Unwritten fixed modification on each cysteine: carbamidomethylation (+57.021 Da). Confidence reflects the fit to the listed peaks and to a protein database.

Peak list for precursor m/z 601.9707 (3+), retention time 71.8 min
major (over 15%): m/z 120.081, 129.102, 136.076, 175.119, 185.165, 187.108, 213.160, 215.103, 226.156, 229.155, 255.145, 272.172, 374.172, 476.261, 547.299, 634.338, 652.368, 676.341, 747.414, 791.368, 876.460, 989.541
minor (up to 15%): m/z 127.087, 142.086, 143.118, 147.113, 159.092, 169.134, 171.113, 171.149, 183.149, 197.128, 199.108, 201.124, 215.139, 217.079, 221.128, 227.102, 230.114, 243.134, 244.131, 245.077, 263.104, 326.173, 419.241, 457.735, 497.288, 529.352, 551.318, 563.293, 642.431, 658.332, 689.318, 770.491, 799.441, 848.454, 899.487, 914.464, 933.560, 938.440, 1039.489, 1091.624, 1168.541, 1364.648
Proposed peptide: DVPKPVETFDEAGFPR
Confidence: high
PTMs: none
Share of listed intensity explained: 57%
Cleavages seen: 11 of 15
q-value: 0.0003
Measured neutral mass: 1802.890 Da
Residues whose order the peaks leave open: D1-V2, P3-K4, P5-E7
Explained peaks:
F immonium	120.081
int. VP-CO	169.134
y1	175.119
a2	187.108
int. VP	197.128
b2	215.103
int. PK	226.156
int. DE	245.077
y2-NH3	255.145
int. FD	263.104
y2	272.172
int. PVE	326.173
y3	419.241
y4	476.261
y5	547.299
int. PKPVE	551.318
int. PKPVET	652.368
y6-H2O	658.332
y6	676.341
int. PVETFD	689.318
y7	791.368
b8-H2O	848.454
y8	938.440
y9	1039.489
y12	1364.648

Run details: The sample derives from Sporothrix sp. Proteins were digested with trypsin. The fragmentation method was HCD, and the measurements were made on Orbitrap Exploris 480.